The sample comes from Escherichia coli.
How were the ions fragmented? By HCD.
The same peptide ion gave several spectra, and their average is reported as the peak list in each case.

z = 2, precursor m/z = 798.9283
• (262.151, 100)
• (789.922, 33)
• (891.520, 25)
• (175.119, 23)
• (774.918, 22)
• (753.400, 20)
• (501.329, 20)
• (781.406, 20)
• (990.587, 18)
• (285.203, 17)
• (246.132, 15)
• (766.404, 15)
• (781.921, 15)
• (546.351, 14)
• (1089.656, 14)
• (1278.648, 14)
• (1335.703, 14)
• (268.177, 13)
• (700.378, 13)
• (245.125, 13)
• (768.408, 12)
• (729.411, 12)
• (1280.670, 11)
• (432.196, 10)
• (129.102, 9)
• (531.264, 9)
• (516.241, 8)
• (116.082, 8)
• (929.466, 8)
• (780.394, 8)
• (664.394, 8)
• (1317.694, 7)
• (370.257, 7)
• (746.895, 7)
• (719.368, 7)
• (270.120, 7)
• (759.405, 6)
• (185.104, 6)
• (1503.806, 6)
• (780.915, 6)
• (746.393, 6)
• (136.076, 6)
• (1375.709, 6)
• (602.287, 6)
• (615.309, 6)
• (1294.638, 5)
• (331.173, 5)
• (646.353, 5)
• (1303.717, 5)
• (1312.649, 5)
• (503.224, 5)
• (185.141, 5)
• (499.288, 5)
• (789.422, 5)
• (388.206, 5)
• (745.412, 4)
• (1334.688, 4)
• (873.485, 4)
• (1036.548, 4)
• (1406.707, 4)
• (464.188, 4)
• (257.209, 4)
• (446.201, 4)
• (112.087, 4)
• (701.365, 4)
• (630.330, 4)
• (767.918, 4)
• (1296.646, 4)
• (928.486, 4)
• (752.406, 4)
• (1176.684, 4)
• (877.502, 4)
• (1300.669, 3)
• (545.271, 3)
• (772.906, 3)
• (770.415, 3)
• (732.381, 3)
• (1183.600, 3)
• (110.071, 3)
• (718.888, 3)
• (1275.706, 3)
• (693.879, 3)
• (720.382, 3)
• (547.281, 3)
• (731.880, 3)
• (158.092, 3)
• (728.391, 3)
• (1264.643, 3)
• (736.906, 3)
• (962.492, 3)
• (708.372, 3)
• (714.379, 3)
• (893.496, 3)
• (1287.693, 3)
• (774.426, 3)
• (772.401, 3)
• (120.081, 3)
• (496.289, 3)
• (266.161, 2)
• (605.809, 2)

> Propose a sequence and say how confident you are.
KRP(+31.99)FYQVVVADSR (firm)

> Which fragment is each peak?
175.119 (y1); 262.151 (y2); 547.281 (y5); 646.353 (y6); 745.412 (y7); 873.485 (y8); 1036.548 (y9); 1183.600 (y10); 1312.649 (y11); 285.203 (b2); 1335.703 (b11); 158.092 (y1-NH3); 245.125 (y2-NH3); 728.391 (y7-NH3); 1294.638 (y11-H2O); 268.177 (b2-NH3); 1317.694 (b11-H2O); 257.209 (a2); 789.922 (prec-H2O²⁺); 112.087 (imm. R-NH3); 120.081 (imm. F); 136.076 (imm. Y)